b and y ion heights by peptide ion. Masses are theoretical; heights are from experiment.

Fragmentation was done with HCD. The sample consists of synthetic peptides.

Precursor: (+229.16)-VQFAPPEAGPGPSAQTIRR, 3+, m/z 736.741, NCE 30
175.119: 25.0 "y(1)"; 329.239: 25.0 "b(1)"; 457.297: 18.8 "b(2)"
464.770: 12.5 "y(8)^2"; 541.807: 25.0 "y(10)^2"; 570.318: 18.8 "y(11)^2"
604.366: 25.0 "b(3)"; 605.836: 93.8 "y(12)^2"; 675.403: 100.0 "b(4)"
767.410: 50.0 "y(15)^2"; 802.929: 18.8 "y(16)^2"; 876.463: 18.8 "y(17)^2"
928.532: 6.2 "y(8)"; 940.492: 43.8 "y(18)^2"; 998.551: 37.5 "b(7)"
1017.552: 25.0 "b(18)^2"; 1069.588: 12.5 "b(8)"; 1126.609: 25.0 "b(9)"

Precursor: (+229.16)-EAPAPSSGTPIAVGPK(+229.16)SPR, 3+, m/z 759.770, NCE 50
175.119: 13.0 "y(1)"; 272.172: 14.0 "y(2)"; 359.213: 98.0 "b(1)"
430.250: 77.0 "b(2)"; 435.772: 2.0 "y(6)^2"; 520.824: 1.0 "y(8)^2"
527.303: 34.0 "b(3)"; 598.340: 100.0 "b(4)"; 625.893: 2.0 "y(10)^2"
695.393: 2.0 "b(5)"; 716.462: 2.0 "y(4)"; 782.425: 6.0 "b(6)"
813.514: 7.0 "y(5)"; 869.457: 4.0 "b(7)"; 870.536: 12.0 "y(6)"
926.478: 6.0 "b(8)"; 969.604: 7.0 "y(7)"; 1027.526: 4.0 "b(9)"
1040.641: 11.0 "y(8)"; 1153.725: 4.0 "y(9)"; 1250.778: 12.0 "y(10)"
1408.847: 1.0 "y(12)"

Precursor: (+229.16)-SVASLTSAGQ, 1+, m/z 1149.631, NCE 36
275.135: 1.0 "y(3)"; 317.202: 57.0 "b(1)"; 416.271: 57.0 "b(2)"
487.308: 71.0 "b(3)"; 574.340: 100.0 "b(4)"; 687.424: 40.0 "b(5)"
788.472: 29.0 "b(6)"; 875.504: 15.0 "b(7)"; 946.541: 6.0 "b(8)"
1003.562: 6.0 "b(9)"

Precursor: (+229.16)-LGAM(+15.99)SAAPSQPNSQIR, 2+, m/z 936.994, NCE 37
175.119: 44.0 "y(1)"; 288.203: 7.0 "y(2)"; 343.254: 58.0 "b(1)"
400.276: 46.0 "b(2)"; 416.262: 10.0 "y(3)"; 471.313: 58.0 "b(3)"
503.294: 10.0 "y(4)"; 513.770: 1.0 "y(9)^2"; 617.337: 4.0 "y(5)"
618.348: 9.0 "b(4)"; 705.380: 9.0 "b(5)"; 714.389: 47.0 "y(6)"
776.417: 17.0 "b(6)"; 842.448: 12.0 "y(7)"; 847.455: 28.0 "b(7)"
929.480: 26.0 "y(8)"; 1026.533: 100.0 "y(9)"; 1031.539: 3.0 "b(9)"
1097.570: 40.0 "y(10)"; 1159.598: 9.0 "b(10)"; 1168.607: 48.0 "y(11)"
1255.639: 43.0 "y(12)"; 1256.651: 15.0 "b(11)"; 1402.674: 1.0 "y(13)"
1530.733: 3.0 "y(15)"